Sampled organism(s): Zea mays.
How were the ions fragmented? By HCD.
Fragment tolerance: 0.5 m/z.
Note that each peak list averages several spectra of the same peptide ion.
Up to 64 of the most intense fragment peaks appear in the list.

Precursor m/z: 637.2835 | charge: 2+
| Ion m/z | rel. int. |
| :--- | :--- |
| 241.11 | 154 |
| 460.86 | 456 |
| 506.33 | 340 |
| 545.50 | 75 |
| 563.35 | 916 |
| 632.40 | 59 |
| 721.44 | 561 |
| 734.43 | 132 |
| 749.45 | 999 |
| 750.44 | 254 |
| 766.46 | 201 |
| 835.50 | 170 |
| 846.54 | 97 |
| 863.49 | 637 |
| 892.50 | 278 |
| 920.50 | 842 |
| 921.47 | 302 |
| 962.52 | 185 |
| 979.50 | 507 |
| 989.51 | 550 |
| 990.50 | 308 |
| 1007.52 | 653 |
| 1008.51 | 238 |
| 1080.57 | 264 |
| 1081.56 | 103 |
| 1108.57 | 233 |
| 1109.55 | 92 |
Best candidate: RSDFGWNGSTF
Assignment confidence: very strong
Calculated mass: 1272.5523 Da
Bond coverage: 7 of 10
Annotation: 506.33 b4 | 563.35 b5 | 749.45 b6 | 863.49 b7 | 920.50 b8 | 460.86 b8++ | 1007.52 b9 | 1108.57 b10 | 545.50 b5-H2O | 846.54 b7-NH3 | 989.51 b9-H2O | 835.50 a7 | 892.50 a8 | 1080.57 a10 | 921.47 b8 13C | 990.50 b9-H2O 13C | 1008.51 b9 13C | 1109.55 b10 13C